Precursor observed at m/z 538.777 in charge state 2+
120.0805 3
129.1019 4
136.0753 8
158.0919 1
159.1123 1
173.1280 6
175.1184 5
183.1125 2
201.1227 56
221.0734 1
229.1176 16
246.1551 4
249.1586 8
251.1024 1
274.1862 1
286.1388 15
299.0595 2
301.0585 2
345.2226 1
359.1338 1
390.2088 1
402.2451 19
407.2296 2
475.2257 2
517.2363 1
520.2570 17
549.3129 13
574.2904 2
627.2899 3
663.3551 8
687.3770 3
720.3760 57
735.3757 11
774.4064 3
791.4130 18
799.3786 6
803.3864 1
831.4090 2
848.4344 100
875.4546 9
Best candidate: DLGAGNFGVAR, leaning; alternatively DIGAGNFGVAR, doubtful
Precursor neutral mass: 1075.539 Da
Annotated peaks for the first candidate: 120.0805 = imm F | 158.0919 = y_1-17 | 175.1184 = y_1 | 201.1227 = a_2 | 229.1176 = b_2 | 246.1551 = y_2 | 286.1388 = b_3 | 345.2226 = y_3 | 402.2451 = y_4 | 549.3129 = y_5 | 663.3551 = y_6 | 720.3760 = y_7 | 791.4130 = y_8 | 848.4344 = y_9

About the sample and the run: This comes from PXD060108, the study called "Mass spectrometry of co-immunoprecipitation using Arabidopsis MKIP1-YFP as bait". The sample analysed here came from Arabidopsis thaliana. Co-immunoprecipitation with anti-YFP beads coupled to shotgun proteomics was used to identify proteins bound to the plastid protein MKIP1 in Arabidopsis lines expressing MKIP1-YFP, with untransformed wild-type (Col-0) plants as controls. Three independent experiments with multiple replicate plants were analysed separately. Sample details: strain: Col-0; extract: anti-YFP co-immunoprecipitate. The digesting enzyme was trypsin. Mass spectrometer: Q Exactive. Multiply charged fragments may be listed at their singly charged m/z, since the data were charge-deconvoluted.